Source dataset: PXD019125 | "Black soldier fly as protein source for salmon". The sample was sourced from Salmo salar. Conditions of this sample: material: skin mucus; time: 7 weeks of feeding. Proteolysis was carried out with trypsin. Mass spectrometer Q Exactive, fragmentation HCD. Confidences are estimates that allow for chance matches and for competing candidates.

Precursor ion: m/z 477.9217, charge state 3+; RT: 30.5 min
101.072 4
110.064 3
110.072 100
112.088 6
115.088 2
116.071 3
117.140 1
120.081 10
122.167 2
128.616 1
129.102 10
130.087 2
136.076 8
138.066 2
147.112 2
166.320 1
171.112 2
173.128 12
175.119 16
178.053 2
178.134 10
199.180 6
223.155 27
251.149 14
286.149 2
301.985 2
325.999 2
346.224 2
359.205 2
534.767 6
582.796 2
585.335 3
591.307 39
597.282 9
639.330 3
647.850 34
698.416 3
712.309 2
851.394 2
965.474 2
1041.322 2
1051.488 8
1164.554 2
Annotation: 175.119 y1 +R, 597.282 y4 +YMQ, 712.309 y5 +D, 534.767 y8^2 +SLR, 591.307 y9^2 +L, 647.850 y10^2 +L, 251.149 b2 +HL, 286.149 y2-17, 582.796 y9-17^2, 639.330 y10-17^2, 346.224 b3-18, 223.155 a2, 101.072 immonium Q, 110.072 immonium H, 112.088 immonium R-17, 136.076 immonium Y
Best match: HLLSLRDYMQR
Reliability: firm
Molecular formula: C62H102N20O17S
Explained intensity: 74%
Bond coverage: 6 of 10
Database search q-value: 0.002
Stretches of unproven order: S4-R6, Y8-Q10